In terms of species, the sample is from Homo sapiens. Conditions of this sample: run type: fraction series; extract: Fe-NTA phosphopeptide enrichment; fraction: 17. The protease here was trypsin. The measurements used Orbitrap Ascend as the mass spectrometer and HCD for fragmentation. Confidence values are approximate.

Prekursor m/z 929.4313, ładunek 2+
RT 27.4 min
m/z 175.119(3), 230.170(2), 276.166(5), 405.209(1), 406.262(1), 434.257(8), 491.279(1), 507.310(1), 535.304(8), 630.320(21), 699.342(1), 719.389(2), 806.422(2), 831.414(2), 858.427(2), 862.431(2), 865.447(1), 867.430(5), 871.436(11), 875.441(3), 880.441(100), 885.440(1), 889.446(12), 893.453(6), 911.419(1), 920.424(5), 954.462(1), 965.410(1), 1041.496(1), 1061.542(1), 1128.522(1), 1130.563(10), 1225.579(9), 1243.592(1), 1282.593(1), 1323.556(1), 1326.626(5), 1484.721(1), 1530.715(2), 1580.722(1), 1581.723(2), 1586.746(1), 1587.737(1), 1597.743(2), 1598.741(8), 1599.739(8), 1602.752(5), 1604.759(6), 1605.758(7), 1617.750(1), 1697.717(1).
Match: [TMTpro]-ETPSSSPAS[Phospho]PQETR (confidence 99%)
Mods: a TMTpro tag on the N-terminus and phosphorylation on S9 | Chemical formula: C67[13C]7H122N19[15N]2O32P | Backbone bonds with an ion: 10 of 13 | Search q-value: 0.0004 | Taxon: Homo sapiens
Peak identities:
mz,ion
175.119,y1
276.166,y2
405.209,y3
406.262,a1
434.257,b1
507.310,a2
535.304,b2
630.320,y5
699.342,y6-H3PO4
719.389,b4
806.422,b5
867.430,y8-H3PO4
875.441,b6-H2O
880.441,prec-H3PO4++
893.453,b6
920.424,prec-H2O++
954.462,y9-H3PO4
965.410,y8
1041.496,y10-H3PO4
1061.542,b8
1128.522,y11-H3PO4
1130.563,b9-H3PO4
1225.579,y12-H3PO4
1323.556,y12
1326.626,y13-H3PO4
1484.721,b12-H3PO4